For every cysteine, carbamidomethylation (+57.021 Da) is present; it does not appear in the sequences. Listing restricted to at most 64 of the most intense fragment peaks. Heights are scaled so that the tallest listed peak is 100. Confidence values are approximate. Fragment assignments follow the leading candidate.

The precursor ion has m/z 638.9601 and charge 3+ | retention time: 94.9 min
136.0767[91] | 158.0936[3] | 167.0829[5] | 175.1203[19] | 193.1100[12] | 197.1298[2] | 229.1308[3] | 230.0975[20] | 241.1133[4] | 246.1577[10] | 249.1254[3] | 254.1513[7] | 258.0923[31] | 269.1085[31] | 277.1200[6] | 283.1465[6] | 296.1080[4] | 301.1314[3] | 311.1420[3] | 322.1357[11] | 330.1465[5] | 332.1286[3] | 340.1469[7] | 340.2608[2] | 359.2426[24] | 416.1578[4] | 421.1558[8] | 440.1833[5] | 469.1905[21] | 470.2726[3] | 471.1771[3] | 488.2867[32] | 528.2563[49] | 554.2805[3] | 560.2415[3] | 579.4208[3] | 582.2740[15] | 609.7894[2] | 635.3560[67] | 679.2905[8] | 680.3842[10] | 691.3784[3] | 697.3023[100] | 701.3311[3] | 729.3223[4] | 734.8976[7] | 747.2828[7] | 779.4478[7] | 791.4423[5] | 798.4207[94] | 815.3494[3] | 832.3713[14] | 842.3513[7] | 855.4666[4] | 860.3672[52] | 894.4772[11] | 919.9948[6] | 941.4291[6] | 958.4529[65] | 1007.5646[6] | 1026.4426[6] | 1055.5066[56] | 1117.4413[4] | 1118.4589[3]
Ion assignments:
y1 +R 175.1203
y2 +A 246.1577
y3 +I 359.2426
y4 +E 488.2867
y5 +F 635.3560
y6 +Y 798.4207
y7 +C 958.4529
y8 +P 1055.5066
y8++ 528.2563
y9++ +Y 609.7894
b2 +HM 269.1085
b3 +A 340.1469
b4 +E 469.1905
b5 +L 582.2740
b6 +D 697.3023
b7 +Y 860.3672
y1-NH3 158.0936
y2-NH3 229.1308
y4-H2O 470.2726
y7-NH3 941.4291
b3-H2O 322.1357
b6-H2O 679.2905
b7-H2O 842.3513
a2 241.1133
a5 554.2805
a7 832.3713
int(PC-CO) 230.0975
int(FE-CO) 249.1254
int(PC) 258.0923
int(FE) 277.1200
int(YF-CO) 283.1465
int(YF) 311.1420
int(MAE) 332.1286
int(YPC) 421.1558
int(YFE) 440.1833
int(CYF) 471.1771
imm. Y 136.0767
Likeliest peptide: HMAELDYPCYFEIAR
Estimated probability: 0.99
Next best: none
PTMs: only the fixed ones | Explained intensity: 86% | Cleavages seen: 13 of 14 | Residues the ladder does not order: H1-M2

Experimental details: The study covers Ixodes scapularis and Oryctolagus cuniculus. The sample: extract: urea protein extract, trypsin digest. Digest: trypsin. Tandem mass spectra were obtained on Q Exactive HF.